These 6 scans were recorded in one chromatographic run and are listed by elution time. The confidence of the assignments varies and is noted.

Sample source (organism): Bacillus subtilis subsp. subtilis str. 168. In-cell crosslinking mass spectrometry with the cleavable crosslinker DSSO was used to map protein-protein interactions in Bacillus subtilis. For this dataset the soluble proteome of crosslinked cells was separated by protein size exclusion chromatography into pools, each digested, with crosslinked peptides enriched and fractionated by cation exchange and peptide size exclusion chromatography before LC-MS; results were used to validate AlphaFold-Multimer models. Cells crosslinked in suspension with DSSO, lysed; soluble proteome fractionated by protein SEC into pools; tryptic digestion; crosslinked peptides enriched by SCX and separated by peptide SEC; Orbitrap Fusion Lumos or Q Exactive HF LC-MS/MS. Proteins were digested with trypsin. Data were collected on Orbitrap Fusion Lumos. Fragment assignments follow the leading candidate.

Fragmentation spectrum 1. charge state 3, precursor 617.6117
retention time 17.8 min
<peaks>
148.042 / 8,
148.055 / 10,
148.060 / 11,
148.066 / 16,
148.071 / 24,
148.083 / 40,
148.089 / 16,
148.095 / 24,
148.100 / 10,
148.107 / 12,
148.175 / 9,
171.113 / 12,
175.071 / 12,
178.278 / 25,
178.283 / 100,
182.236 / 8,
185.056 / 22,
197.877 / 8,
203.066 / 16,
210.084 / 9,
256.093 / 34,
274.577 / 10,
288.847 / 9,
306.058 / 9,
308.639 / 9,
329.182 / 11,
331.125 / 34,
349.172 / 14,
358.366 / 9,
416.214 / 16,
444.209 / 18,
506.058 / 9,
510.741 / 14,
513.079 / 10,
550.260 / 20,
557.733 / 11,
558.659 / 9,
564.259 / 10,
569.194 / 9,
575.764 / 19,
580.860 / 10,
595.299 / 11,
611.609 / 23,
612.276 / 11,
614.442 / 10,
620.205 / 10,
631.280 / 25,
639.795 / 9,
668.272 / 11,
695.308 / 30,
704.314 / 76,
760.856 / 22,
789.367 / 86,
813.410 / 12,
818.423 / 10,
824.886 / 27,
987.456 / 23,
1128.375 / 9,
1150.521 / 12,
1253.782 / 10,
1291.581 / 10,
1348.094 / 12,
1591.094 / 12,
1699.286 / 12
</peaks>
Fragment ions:
- internal-GI, 171.113
- a_2, 175.071
- b_2-18, 185.056
- b_2, 203.066
- b_3-18, 256.093
- internal-SAGI, 329.182
- b_4, 331.125
- y_3, 349.172
- a_5, 416.214
- b_5, 444.209
- y_14^3+, 550.260
- y_9^2+, 575.764
- prec-18^3+, 611.609
- y_10-17^2+, 631.280
- y_10^2+, 639.795
- y_11-18^2+, 695.308
- y_11^2+, 704.314
- y_12^2+, 760.856
- y_13^2+, 789.367
- y_7, 813.410
- y_14^2+, 824.886
- y_8, 987.456
- y_9, 1150.521
Top candidate: DSAGIEQYC[+71.0371]DVHIDSK, probability 90%

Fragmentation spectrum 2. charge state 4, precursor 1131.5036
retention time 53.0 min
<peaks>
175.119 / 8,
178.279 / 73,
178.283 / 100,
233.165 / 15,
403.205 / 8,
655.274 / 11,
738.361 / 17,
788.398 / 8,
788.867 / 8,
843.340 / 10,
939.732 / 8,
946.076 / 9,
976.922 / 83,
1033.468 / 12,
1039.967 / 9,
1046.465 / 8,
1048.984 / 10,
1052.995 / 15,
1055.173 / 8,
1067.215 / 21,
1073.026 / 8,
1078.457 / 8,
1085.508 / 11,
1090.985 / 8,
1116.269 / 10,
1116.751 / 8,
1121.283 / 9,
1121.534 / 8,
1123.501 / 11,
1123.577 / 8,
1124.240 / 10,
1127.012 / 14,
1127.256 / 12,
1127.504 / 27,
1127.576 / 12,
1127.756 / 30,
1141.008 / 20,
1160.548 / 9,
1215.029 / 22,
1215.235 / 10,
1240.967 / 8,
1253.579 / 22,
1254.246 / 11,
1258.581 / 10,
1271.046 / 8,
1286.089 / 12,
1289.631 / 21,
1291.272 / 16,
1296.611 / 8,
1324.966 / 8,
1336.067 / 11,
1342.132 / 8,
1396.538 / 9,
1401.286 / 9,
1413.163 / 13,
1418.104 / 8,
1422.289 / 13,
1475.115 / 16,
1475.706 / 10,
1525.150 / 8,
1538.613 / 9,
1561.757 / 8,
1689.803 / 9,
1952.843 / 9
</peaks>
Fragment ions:
- y_1, 175.119
- a_2, 233.165
- y_4, 403.205
- b_13^2+, 738.361
- y_15^2+, 843.340
- y_18^2+, 976.922
- y_19^2+, 1033.468
- b_18-17^2+, 1039.967
- prec-18^4+, 1127.012
- prec-17^4+, 1127.256
- prec-17^4+ isotope, 1127.504
- prec-17^4+ 2nd isotope, 1127.756
- y_21^2+, 1141.008
- b_22^2+, 1286.089
- b_12, 1289.631
- y_24^2+, 1336.067
- y_12, 1396.538
- y_26^2+, 1475.115
- b_13, 1475.706
- y_14, 1538.613
- b_15, 1689.803
- y_18, 1952.843
Top candidate: IFPAVHYSM[+15.9949]GGLWVDYDQM[+15.9949]TNIPGLFAAGEC[+71.0371]DYSMHGGNR, probability 90%

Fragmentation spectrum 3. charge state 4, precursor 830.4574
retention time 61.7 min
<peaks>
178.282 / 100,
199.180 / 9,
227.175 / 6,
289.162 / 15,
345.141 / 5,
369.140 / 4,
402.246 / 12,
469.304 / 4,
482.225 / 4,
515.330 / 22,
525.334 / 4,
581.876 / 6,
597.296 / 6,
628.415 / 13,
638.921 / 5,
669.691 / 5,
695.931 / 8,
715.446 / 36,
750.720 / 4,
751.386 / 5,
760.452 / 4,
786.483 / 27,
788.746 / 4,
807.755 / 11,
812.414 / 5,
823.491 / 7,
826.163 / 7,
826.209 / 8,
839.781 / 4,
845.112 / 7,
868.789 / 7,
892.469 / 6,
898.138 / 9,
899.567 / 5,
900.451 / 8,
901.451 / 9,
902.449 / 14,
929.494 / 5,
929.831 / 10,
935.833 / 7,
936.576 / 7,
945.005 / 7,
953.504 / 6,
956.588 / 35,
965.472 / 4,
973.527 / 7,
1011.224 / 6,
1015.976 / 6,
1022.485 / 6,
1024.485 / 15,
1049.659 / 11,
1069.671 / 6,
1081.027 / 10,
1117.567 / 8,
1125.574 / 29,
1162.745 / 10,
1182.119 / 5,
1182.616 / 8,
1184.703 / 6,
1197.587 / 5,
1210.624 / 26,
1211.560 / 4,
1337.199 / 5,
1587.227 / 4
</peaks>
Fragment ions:
- internal-LL-28, 199.180
- internal-LL, 227.175
- y_2, 289.162
- internal-TQD, 345.141
- b_4-18, 369.140
- y_3, 402.246
- b_5-18, 482.225
- y_4, 515.330
- y_5, 628.415
- b_19^3+, 669.691
- y_6, 715.446
- b_21^3+, 750.720
- y_7, 786.483
- prec-17^4+, 826.209
- b_24^3+, 845.112
- b_25^3+, 868.789
- y_8, 899.567
- b_18^2+, 953.504
- y_9, 956.588
- y_10, 1069.671
- b_21^2+, 1125.574
- b_22^2+, 1182.119
- b_22^2+ isotope, 1182.616
- y_11, 1184.703
- b_11, 1197.587
- b_23^2+, 1210.624
- b_26-18^2+, 1337.199
Top candidate: EAADLYIANHVKPGDIVVTQDIGLASLLLNR, probability 90%
Formula: C148H244N40O46

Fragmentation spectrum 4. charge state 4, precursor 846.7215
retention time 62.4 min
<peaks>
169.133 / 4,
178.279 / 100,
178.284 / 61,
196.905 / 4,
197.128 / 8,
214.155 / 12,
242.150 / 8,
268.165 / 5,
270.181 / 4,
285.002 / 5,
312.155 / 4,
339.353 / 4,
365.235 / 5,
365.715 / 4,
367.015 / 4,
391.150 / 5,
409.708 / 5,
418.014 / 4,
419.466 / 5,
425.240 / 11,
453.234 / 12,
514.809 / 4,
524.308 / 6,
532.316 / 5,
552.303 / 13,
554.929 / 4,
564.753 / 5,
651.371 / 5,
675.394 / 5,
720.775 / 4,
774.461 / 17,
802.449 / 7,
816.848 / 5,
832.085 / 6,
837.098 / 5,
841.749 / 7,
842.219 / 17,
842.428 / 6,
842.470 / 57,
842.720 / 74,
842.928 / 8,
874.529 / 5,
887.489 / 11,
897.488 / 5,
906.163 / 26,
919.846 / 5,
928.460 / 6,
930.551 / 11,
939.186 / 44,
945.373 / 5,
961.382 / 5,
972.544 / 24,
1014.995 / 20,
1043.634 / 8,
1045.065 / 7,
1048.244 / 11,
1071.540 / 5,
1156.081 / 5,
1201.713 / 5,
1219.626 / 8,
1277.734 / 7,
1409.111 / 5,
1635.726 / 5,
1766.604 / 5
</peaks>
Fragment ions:
- a_2, 214.155
- b_2, 242.150
- internal-PVA, 268.165
- internal-LGV, 270.181
- b_4-17, 453.234
- b_5-17, 552.303
- b_6-17, 651.371
- y_7, 774.461
- prec-18^4+, 842.219
- prec-17^4+, 842.470
- prec-17^4+ isotope, 842.720
- y_26^3+, 906.163
- y_9, 930.551
- y_27^3+, 939.186
- y_10, 1043.634
- b_20-18^2+, 1045.065
- y_30^3+, 1048.244
- y_12, 1277.734
Top candidate: QIDLVVGPEARGFIIGC[+71.0371]PVAYALGVGFAPVRK, probability 60%; anything else, probability 40%

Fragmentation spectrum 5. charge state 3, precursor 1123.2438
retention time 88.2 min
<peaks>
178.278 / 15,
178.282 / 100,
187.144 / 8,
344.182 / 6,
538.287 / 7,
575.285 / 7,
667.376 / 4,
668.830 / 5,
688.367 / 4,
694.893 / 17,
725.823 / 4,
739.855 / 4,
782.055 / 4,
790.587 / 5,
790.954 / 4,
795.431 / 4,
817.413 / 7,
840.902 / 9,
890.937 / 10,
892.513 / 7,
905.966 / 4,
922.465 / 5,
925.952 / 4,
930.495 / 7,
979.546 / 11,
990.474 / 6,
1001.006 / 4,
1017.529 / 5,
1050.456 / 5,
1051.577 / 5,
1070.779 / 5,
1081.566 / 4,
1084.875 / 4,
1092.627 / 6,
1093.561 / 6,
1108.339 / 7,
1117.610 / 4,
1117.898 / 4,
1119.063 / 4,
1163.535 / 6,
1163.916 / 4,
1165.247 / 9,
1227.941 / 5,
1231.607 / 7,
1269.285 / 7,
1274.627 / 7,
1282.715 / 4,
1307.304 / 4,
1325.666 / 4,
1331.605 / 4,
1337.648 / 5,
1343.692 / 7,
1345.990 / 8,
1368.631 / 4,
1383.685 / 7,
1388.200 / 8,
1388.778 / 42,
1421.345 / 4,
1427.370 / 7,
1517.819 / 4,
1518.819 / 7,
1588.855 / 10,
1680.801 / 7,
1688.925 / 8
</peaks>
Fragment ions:
- y_4, 538.287
- b_5, 575.285
- b_6, 688.367
- y_14^2+, 694.893
- b_7, 817.413
- y_8, 892.513
- b_8, 930.495
- y_9, 979.546
- y_10, 1092.627
- b_9, 1093.561
- y_14, 1388.778
- y_15, 1517.819
- y_15 isotope, 1518.819
- y_16, 1588.855
- b_14, 1680.801
Top candidate: VC[+71.0371]TSILELYNEC[+71.0371]AVVAEPAGALSVAALDLYK, probability 90%

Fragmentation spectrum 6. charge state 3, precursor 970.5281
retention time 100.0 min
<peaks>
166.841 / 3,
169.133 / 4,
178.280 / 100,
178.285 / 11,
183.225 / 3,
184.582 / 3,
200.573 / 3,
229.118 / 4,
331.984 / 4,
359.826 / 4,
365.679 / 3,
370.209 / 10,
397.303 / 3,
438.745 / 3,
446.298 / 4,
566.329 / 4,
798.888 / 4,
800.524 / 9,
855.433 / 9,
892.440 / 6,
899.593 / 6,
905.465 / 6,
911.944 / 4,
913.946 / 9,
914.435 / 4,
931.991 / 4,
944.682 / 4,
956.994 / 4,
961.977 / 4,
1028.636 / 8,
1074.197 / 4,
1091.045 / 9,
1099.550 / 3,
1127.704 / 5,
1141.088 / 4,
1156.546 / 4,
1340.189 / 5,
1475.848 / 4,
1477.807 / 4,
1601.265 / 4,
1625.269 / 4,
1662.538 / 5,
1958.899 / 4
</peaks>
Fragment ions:
- b_4, 370.209
- y_4, 446.298
- b_6, 566.329
- y_8, 800.524
- y_9, 899.593
- y_10, 1028.636
- y_11, 1127.704
Top candidate: AQGIPVYANLTSGYFEAVEVAVALSVLK, probability 90%
Formula: C135H213N31O40